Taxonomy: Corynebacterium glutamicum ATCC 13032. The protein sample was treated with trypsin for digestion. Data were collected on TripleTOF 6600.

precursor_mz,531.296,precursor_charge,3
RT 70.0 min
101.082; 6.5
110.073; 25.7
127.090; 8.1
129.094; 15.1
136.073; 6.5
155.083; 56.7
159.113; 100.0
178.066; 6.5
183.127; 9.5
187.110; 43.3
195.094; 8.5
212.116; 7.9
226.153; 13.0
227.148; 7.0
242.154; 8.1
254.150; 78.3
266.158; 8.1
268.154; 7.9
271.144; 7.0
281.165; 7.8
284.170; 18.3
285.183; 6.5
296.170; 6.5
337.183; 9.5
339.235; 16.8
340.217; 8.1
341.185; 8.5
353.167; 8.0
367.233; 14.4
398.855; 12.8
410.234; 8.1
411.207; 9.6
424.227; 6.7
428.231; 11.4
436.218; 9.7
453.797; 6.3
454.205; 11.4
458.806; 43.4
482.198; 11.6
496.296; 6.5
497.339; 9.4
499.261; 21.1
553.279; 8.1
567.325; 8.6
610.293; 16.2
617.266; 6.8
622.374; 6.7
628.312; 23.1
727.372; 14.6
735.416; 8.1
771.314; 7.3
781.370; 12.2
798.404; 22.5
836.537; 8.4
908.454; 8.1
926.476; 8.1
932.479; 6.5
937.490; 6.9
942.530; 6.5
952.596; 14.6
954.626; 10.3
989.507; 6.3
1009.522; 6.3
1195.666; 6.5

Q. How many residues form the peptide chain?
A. A total of 16 residues.

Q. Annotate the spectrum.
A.
284.170: y2+
428.231: y4+
499.261: y5+
628.312: y6+
727.372: y7+
798.404: y8+
926.476: y9+
1195.666: y12+
187.110: b2+
411.207: y4-NH3+
610.293: y6-H2O+
781.370: y8-NH3+
908.454: y9-H2O+
159.113: a2+
254.150: int. PGV
110.073: Imm-H

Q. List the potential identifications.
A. SVLPGVIQAVEASGHK
Conf.: high, 99%

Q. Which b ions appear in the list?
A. b2.

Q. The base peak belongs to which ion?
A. m/z 159.113 is assigned as a2+, that is, the first 2 residues (SV), charge 1+, minus CO.